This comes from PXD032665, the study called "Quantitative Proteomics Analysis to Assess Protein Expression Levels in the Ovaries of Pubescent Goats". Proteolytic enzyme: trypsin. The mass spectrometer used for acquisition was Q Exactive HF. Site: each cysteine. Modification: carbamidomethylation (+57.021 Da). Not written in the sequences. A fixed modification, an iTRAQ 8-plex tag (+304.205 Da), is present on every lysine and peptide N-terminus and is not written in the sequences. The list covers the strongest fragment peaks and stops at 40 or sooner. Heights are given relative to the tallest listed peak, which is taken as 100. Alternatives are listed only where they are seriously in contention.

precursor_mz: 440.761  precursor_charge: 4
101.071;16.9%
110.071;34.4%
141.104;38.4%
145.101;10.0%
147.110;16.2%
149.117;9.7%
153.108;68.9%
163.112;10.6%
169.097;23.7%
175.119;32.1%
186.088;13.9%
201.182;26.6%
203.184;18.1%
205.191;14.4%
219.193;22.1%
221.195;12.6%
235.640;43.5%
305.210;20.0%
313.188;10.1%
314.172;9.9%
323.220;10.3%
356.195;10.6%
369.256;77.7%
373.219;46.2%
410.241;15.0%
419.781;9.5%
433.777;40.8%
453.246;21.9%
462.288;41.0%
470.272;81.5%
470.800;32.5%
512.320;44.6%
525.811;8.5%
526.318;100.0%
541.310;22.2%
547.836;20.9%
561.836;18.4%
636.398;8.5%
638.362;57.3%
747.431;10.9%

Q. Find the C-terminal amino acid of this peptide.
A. R, that is, arginine.

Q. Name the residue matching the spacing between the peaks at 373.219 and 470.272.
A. The residue matching the gap of 97.053 is proline (P), residue mass 97.053.

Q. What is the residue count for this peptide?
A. 11 residues long.

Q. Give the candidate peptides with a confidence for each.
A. KEGQAPAPPTR (0.99)

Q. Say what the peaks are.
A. Imm-Q at 101.071, internal AP-CO at 141.104, internal AP at 169.097, y(1) at 175.119, internal GQ at 186.088, y(4)^2+ at 235.640, intact tag at 305.210, y(3)-NH3 at 356.195, b(1)^2+ at 369.256, y(3) at 373.219, b(2)^2+ at 433.777, y(4)-NH3 at 453.246, b(3)^2+ at 462.288, y(4) at 470.272, b(4)^2+ at 526.318, y(5) at 541.310, b(5)^2+ at 561.836, y(6) at 638.362

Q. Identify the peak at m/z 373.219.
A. The identity of the m/z 373.219 peak is y(3): the last 3 residues (PTR), charge 1+.